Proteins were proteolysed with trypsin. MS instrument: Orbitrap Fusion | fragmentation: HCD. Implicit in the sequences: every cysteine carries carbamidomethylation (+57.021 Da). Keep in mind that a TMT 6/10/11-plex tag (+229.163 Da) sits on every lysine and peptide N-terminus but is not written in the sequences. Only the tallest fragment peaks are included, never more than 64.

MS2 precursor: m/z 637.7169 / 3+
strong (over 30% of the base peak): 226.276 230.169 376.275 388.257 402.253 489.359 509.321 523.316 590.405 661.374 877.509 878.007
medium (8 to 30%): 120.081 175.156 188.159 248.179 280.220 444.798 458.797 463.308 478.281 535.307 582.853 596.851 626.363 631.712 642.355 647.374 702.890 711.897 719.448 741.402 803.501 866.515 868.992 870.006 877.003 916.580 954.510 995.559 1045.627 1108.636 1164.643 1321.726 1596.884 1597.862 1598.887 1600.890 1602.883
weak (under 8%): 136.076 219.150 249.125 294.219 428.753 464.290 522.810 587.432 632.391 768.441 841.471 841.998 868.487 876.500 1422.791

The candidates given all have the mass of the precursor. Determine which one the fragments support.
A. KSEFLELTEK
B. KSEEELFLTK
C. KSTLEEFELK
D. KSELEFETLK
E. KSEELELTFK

Result: D, KSELEFETLK.

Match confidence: 99%
Explained peaks:
mz,ion
376.28,y1
489.36,y2
590.41,y3
719.45,y4
866.52,y5
995.56,y6
1108.64,y7
587.43,b1
294.22,b1²⁺
803.50,b3
402.25,b3²⁺
916.58,b4
458.80,b4²⁺
1045.63,b5
523.32,b5²⁺
596.85,b6²⁺
1321.73,b7
661.37,b7²⁺
1422.79,b8
711.90,b8²⁺
768.44,b9²⁺
702.89,b8-H2O²⁺
631.71,precursor-H2O³⁺
120.08,Imm-F
230.17,cleaved tag